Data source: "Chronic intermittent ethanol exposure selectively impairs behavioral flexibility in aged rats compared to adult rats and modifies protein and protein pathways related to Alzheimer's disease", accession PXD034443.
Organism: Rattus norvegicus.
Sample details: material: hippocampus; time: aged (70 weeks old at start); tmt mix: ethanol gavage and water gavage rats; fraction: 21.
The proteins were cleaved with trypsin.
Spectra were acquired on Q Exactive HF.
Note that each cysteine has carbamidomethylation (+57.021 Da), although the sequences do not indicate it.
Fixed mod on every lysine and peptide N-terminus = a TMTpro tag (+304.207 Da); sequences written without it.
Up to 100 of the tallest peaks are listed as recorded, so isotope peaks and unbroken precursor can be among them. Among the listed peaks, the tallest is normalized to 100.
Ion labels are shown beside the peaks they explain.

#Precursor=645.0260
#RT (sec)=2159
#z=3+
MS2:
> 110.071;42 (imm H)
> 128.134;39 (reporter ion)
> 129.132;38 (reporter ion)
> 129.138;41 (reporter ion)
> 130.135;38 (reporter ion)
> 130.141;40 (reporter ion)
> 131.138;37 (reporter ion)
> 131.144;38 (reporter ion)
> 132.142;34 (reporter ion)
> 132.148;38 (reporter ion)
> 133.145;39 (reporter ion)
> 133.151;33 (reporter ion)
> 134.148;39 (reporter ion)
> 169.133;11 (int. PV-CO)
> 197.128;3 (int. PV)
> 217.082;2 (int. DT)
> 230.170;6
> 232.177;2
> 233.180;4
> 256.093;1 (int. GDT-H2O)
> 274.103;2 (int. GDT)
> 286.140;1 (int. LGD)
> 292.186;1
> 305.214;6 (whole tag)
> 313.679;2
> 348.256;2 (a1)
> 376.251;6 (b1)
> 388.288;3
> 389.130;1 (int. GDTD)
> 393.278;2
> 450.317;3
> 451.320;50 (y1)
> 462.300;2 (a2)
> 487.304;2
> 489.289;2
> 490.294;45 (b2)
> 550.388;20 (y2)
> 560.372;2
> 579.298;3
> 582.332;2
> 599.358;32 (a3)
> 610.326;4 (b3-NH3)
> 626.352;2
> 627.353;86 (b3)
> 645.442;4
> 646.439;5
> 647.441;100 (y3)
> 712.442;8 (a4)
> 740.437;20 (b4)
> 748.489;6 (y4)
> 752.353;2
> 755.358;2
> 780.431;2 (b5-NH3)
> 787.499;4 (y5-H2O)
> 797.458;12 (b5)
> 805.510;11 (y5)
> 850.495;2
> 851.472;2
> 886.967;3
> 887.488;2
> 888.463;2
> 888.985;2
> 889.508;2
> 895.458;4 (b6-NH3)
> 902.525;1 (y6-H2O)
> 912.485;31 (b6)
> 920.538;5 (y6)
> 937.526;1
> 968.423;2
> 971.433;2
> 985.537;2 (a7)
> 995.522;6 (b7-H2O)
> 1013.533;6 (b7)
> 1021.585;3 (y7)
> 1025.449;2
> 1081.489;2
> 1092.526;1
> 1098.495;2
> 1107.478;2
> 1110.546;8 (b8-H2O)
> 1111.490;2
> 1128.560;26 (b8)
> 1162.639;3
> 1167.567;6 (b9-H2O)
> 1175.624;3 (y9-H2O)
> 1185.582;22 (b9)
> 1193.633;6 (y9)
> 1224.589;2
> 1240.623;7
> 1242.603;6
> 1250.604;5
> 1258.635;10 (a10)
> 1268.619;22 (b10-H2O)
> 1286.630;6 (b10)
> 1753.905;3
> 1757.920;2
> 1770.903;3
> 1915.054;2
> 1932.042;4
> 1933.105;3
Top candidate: ANHLGDTDGTPVK (prob. 99%)
PTMs: only the fixed ones
Calculated mass: 1932.0562 Da
Mass error: -0.0 ppm
Protein: TBC1 domain family member 1 (Tbc1d1, A0A8I5ZMX5)
Position in protein: 732-744
Precursor neutral mass: 1932.056 Da